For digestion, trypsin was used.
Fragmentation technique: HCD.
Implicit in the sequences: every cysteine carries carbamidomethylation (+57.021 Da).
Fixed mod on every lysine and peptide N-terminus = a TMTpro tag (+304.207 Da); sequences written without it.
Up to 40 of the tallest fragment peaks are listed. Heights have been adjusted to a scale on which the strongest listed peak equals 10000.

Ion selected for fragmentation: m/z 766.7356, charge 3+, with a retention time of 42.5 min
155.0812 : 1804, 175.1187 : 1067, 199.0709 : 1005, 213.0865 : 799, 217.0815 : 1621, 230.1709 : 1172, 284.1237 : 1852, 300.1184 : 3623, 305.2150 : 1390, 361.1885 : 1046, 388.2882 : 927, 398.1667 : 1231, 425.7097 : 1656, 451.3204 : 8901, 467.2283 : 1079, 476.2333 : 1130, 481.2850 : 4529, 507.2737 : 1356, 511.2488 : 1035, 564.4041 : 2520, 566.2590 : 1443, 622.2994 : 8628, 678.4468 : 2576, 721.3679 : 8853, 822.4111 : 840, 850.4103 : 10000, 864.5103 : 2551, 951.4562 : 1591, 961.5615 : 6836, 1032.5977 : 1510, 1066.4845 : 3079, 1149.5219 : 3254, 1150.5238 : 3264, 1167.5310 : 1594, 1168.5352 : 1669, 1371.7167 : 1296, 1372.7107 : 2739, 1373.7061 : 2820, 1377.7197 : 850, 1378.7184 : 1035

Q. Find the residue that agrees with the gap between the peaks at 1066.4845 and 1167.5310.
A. The gap equals 101.0465 and corresponds to threonine (T), which has a residue mass of 101.0477.

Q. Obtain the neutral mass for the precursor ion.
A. Multiplying (m/z − 1.00728) by 3 gives a neutral mass of 2297.185 Da.

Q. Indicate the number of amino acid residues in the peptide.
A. Peptide length = 16 residues.

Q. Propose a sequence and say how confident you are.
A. SDDVETDTVAPGENLK
Match probability: 99%
Close rivals: n/a

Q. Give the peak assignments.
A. {"y1": 451.32, "y2": 564.40, "y3": 678.45, "y5": 864.51, "y6": 961.56, "y6++": 481.29, "y7": 1032.60, "b2": 507.27, "b3": 622.30, "b4": 721.37, "b5": 850.41, "b6": 951.46, "b7": 1066.48, "b8": 1167.53, "b8-H2O": 1149.52, "a5": 822.41, "internal-PG": 155.08, "internal-TD-H2O": 199.07, "internal-TD": 217.08, "internal-PGE": 284.12, "internal-PGEN": 398.17, "internal-PGENL": 511.25, "tag ion": 305.22, "b8-H2O iso1": 1150.52, "b8 iso1": 1168.54}